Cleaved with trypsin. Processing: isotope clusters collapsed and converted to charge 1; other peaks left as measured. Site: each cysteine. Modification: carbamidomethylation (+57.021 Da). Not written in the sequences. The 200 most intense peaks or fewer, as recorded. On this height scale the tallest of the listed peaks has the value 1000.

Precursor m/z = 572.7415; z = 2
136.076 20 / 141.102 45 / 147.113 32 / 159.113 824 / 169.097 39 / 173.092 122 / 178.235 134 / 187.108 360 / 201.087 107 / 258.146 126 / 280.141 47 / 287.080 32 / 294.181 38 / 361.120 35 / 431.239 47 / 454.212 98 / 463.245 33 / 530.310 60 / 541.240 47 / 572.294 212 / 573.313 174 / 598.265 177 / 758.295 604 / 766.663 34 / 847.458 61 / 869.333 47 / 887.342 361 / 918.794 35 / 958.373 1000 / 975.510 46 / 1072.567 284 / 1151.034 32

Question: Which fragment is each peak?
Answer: y1 147.11; y2 294.18; y3 454.21; y4 541.24; y5 598.27; y6 758.30; y7 887.34; y8 958.37; b2 187.11; b3 258.15; y7-H2O 869.33; b2-H2O 169.10; a2 159.11; internal AE-CO 173.09; internal AE 201.09; internal AEC 361.12

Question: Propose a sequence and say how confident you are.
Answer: SVAECGSCFK (99%)

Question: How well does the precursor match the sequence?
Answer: Theoretical m/z 572.7417; mass error -0.4 ppm.